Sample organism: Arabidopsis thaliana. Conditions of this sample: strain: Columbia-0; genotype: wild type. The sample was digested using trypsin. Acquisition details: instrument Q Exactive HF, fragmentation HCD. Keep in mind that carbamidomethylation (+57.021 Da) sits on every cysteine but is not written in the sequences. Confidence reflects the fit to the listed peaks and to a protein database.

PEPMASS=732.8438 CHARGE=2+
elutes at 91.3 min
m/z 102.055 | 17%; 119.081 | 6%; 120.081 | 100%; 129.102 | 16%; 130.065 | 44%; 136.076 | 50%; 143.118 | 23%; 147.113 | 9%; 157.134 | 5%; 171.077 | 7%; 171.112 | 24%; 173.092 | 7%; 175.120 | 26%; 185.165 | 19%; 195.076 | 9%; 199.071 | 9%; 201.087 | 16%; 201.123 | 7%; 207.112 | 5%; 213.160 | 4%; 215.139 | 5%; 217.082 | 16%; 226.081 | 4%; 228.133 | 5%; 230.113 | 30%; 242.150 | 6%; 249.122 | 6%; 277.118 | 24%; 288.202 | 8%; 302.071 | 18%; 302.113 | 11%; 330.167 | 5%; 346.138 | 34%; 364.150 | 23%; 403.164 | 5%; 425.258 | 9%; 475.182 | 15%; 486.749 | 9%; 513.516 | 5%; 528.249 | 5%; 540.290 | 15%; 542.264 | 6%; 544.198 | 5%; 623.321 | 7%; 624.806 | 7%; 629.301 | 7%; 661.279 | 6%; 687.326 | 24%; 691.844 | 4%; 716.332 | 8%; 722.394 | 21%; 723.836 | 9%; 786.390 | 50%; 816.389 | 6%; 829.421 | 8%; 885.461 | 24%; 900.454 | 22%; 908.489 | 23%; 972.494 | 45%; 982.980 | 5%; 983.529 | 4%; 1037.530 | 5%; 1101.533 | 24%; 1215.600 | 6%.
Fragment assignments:
175.12  y(1)
288.20  y(2)
425.26  y(3)
540.29  y(4)
687.33  y(5)
786.39  y(6)
885.46  y(7)
972.49  y(8)
486.75  y(8)^2
1101.53  y(9)
624.81  y(10)^2
217.08  b(2)
364.15  b(3)
623.32  y(5)-CH4SO
722.39  y(6)-CH4SO
908.49  y(8)-CH4SO
542.26  y(9)-H2O^2
199.07  b(2)-H2O
346.14  b(3)-H2O
475.18  b(4)-H2O
661.28  b(6)-H2O
102.06  a(1)
723.84  prec-H2O^2
249.12  int(FE-CO)
277.12  int(FE)
120.08  imm(F)
Sequence: ESFESVVM[Oxidation]DHLR
Probability: 0.99
Elemental formula: C62H97N17O22S
Calculated mass: 1463.6715 Da
Error: +1.1 ppm
Explained intensity: 56%
Residues whose order the peaks leave open: E1-S2